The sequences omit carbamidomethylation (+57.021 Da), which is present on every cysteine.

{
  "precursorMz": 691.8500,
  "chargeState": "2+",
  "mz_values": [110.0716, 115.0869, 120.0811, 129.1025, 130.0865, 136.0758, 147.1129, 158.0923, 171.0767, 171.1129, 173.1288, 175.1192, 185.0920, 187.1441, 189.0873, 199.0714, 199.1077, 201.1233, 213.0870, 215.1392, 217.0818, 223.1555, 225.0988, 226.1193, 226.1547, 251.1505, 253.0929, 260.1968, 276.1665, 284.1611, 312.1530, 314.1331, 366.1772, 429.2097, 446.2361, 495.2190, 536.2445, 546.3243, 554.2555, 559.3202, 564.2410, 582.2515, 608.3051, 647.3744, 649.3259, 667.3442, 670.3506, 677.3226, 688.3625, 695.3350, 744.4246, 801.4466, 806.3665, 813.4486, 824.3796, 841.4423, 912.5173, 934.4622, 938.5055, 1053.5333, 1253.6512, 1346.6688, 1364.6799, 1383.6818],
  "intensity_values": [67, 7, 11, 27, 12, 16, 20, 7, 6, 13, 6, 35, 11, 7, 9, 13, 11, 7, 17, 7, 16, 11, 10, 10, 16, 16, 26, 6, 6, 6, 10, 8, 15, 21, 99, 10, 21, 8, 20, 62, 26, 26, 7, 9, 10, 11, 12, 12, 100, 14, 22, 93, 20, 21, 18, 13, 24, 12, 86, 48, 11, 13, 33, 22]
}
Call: ESIDHLEIPSSR [99%]
Molecular formula: C58H95N17O22
Matched intensity: 69%
Bonds covered: 9 of 11
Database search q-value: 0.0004
Precursor neutral mass: 1381.685 Da
Order not shown by the fragments: P9-S11
Fragment assignments:
mz,ion
110.0716,Imm-H
158.0923,y1-NH3
173.1288,internal SI-CO
175.1192,y1
185.0920,internal PS
189.0873,a2
199.0714,b2-H2O
201.1233,internal SI
217.0818,b2
223.1555,internal HL-CO
225.0988,internal DH-CO
251.1505,internal HL
253.0929,internal DH
312.1530,b3-H2O
366.1772,internal IDH
429.2097,y4-NH3
446.2361,y4
495.2190,internal DHLE
554.2555,a5
559.3202,y5
564.2410,b5-H2O
582.2515,b5
667.3442,a6
670.3506,y6-H2O
677.3226,b6-H2O
688.3625,y6
695.3350,b6
801.4466,y7
806.3665,b7-H2O
824.3796,b7
938.5055,y8
1053.5333,y9
1253.6512,y11

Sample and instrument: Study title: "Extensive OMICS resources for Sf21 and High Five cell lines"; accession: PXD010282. Species listed for the study: Spodoptera frugiperda and Trichoplusia ni. Sample details: strain: Sf21; material: cells; extract: tryptic peptides, high pH reversed-phase prefractionated; method: MaxQuant Andromeda peak list, HCD FTMS. Digest: trypsin. Fragment m/z values are singly charged equivalents where a charge could be assigned, and as recorded otherwise.